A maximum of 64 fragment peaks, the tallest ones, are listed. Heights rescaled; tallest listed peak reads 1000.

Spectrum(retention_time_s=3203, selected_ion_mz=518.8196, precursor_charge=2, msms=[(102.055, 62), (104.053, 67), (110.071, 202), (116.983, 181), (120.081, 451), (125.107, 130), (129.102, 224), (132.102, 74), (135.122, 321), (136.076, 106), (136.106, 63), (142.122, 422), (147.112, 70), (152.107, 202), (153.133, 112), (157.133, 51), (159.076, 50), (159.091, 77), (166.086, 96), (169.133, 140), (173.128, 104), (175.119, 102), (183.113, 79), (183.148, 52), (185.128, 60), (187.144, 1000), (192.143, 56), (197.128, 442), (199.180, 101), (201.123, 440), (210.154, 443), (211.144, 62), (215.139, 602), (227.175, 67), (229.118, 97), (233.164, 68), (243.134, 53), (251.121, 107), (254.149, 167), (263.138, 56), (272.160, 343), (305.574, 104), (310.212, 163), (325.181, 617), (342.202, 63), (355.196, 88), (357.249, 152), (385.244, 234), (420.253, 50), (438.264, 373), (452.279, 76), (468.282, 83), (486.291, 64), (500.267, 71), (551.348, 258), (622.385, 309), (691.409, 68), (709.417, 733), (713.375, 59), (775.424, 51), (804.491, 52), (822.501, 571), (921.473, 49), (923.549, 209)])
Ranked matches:
#1 LTLSALLDGK[Label:13C(6)] - 99%
PTMs: a heavy SILAC label on K10 | Chemical formula: C40[13C]6H83N11O15 | Calculated mass: 1035.6271 Da | Precursor error: -2.4 ppm | Backbone bonds with an ion: 9 of 9 | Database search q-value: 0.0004 | Precursor neutral mass: 1035.625 Da
Explained peaks:
y1+: 153.133
y2+: 210.154
y3+: 325.181
y4+: 438.264
y5+: 551.348
y6+: 622.385
y7+: 709.417
y8+: 822.501
y9+: 923.549
b2+: 215.139
b5+: 486.291
y1-H2O+: 135.122
y1-NH3+: 136.106
y2-H2O+: 192.143
y4-H2O+: 420.253
y7-H2O+: 691.409
y8-H2O+: 804.491
b2-H2O+: 197.128
b3-H2O+: 310.212
b5-H2O+: 468.282
a2+: 187.144
internal AL-CO: 157.133
internal SA: 159.076
internal LS-CO: 173.128
internal LS-H2O: 183.113
internal AL: 185.128
internal LL-CO: 199.180
internal LS: 201.123
internal LL: 227.175
internal LD: 229.118
internal LSA-H2O: 254.149
internal LSA: 272.160
internal LLD: 342.202
internal LSAL: 385.244

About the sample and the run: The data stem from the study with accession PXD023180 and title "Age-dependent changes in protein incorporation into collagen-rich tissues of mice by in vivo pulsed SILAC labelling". The sample under study is from Mus musculus. Experimental condition: treatment: pulsed SILAC heavy lysine diet. Protease: trypsin. How were the ions fragmented? By HCD.